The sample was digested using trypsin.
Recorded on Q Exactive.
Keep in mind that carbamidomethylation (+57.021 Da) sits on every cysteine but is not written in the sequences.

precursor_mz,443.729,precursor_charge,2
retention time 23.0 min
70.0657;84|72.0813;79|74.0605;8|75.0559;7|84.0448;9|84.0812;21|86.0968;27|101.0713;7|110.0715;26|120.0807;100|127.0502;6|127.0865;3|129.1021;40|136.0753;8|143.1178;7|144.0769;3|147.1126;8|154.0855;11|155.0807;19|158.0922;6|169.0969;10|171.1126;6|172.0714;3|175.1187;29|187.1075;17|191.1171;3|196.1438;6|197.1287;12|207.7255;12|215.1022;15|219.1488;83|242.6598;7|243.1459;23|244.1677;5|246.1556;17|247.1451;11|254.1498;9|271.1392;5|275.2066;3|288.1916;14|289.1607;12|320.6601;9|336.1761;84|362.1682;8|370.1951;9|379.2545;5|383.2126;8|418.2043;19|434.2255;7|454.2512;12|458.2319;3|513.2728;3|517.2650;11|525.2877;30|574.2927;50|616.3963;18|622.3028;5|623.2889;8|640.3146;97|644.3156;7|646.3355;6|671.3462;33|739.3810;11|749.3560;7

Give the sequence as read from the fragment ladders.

The precursor ion (m/z 443.729, charge 2+) has a neutral mass of 885.443 Da.

Beginning at water plus a proton (19.018), read the y ions from the C-terminus:
y1 175.1187: +156.1009 = R
y2 246.1556: +71.0369 = A
y3 383.2126: +137.0570 = H
y4 454.2512: +71.0386 = A
y5 525.2877: +71.0365 = A
y6 640.3146: +115.0269 = D
y7 739.3810: +99.0664 = V
From the final y ion to the full peptide (MH+): 147.07 = F

b series, reading in from the N-terminus, initial value a proton (1.007):
b2 247.1451: +246.1378 = tentatively F + V, order unknown
b3 362.1682: +115.0231 = D

FVDAAHAR is the matched peptide, and its calculated mass is 885.446 Da.

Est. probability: 99%
Fragment ions: 120.0807 -> immonium F, 640.3146 -> y6, 219.1488 -> a2, 72.0813 -> immonium V, 525.2877 -> y5, 175.1187 -> y1, 110.0715 -> immonium H, 246.1556 -> y2, 454.2512 -> y4, 739.3810 -> y7, 247.1451 -> b2, 320.6601 -> y6^2, 370.1951 -> y7^2, 623.2889 -> b6-18, 383.2126 -> y3, 362.1682 -> b3, 158.0922 -> y1-17, 622.3028 -> y6-18
Apparently also in the isolation window: VDPGVEGGR (2+, m/z 443.22): 215.1022 -> b2, 289.1607 -> y3, 418.2043 -> y4, 574.2927 -> y6, 671.3462 -> y7